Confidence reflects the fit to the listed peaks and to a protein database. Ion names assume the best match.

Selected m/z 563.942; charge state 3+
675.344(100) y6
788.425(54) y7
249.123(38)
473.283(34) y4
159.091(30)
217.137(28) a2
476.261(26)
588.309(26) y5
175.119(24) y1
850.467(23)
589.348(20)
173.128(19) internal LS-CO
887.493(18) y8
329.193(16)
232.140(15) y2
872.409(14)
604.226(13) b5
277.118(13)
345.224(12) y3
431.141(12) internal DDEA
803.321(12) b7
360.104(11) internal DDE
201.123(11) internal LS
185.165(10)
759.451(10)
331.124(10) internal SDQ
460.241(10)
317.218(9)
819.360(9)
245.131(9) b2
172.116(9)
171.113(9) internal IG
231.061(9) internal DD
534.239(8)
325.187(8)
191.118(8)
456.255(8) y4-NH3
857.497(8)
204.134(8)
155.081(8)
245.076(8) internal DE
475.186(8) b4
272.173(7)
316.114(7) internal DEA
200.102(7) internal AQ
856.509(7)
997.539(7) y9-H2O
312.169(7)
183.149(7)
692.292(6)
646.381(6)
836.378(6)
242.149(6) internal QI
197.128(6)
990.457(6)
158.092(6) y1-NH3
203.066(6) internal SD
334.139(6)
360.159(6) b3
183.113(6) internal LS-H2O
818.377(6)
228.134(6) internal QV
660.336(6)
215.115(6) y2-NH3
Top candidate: MLDDEAQVLSDQIGR
Confidence in the match: 99%
Modifications: none
Theoretical neutral mass: 1688.8039 Da
Matched intensity: 59%
Bond coverage: 12 of 14
Protein: Cell division protein ZapA (SPO1867, Q5LSA1)
Location: 31-45
Taxon: Ruegeria pomeroyi
Measured neutral mass: 1688.804 Da
Stretches of unproven order: M1-L2, A6-Q7

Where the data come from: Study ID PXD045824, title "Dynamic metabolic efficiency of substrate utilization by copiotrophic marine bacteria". The study covers Alteromonas macleodii and Ruegeria pomeroyi DSS-3. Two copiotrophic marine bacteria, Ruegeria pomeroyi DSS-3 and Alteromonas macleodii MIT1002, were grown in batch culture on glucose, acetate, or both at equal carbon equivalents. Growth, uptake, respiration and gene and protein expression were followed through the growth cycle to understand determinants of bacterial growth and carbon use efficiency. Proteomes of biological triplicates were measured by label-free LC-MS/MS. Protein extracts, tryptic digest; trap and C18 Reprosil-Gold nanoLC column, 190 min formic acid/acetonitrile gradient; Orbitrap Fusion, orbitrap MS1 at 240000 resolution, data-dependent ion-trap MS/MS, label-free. Sample conditions: strain: DSS-3; material: cells; medium: glucose + acetate. The proteins underwent trypsin digestion. Mass spectrometer: Orbitrap Fusion.